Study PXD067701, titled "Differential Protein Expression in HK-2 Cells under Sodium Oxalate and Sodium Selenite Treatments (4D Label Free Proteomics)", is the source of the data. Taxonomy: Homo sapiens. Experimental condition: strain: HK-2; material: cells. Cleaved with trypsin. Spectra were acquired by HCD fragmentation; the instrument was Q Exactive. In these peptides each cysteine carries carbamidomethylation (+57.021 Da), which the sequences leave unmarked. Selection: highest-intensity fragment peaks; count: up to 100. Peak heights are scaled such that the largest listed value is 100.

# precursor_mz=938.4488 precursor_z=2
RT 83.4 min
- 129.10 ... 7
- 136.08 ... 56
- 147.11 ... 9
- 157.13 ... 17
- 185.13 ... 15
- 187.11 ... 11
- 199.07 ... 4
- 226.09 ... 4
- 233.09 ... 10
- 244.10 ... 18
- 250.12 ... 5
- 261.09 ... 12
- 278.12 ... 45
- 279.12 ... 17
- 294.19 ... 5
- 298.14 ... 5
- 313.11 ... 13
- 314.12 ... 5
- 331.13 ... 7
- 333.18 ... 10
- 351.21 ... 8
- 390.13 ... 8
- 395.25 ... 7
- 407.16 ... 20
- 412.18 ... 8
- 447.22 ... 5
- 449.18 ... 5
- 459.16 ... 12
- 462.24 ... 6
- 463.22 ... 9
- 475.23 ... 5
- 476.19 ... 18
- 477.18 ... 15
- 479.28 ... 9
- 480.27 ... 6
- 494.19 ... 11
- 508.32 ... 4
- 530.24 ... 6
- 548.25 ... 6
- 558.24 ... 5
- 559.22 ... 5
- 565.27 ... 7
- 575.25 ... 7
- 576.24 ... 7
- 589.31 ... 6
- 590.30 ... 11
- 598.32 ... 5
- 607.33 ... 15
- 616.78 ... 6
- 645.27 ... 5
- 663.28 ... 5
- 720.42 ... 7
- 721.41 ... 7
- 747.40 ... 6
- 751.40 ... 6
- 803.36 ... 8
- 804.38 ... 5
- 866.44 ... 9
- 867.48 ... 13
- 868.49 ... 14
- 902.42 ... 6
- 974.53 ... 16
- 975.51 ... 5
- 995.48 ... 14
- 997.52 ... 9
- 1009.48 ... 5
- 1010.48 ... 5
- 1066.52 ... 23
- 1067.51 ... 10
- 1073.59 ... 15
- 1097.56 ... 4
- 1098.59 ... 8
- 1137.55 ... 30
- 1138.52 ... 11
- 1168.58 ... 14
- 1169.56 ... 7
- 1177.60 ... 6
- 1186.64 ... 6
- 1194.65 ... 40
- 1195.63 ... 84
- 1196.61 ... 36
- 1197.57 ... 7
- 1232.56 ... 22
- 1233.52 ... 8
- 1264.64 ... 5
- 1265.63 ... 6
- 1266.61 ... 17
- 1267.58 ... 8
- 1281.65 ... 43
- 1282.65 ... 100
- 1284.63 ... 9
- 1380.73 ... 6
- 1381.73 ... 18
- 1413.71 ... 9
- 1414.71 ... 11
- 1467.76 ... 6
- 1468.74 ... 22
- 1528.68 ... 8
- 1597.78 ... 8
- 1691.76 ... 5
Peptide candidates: {"AIYDFEAAEDNELTFK": "99%"}
Mods: none | Molecular formula: C85H122N18O30 | Theoretical neutral mass: 1874.8574 Da | Precursor error: +13.7 ppm | Share of listed intensity explained: 19% | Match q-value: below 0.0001 | Protein match: Signal transducing adapter molecule 1 (STAM, Q92783)
Assignments:
m/z 136.08: imm(Y)
m/z 1137.55: y10
m/z 1066.52: y9
m/z 157.13: a2
m/z 1266.61: y11
m/z 185.13: b2
m/z 995.48: y8
m/z 463.22: b4
m/z 147.11: y1
m/z 866.44: y7
m/z 1528.68: y13
m/z 129.10: y1-H2O
m/z 751.40: y6
m/z 1691.76: y14
m/z 294.19: y2
m/z 1010.48: b9
m/z 508.32: y4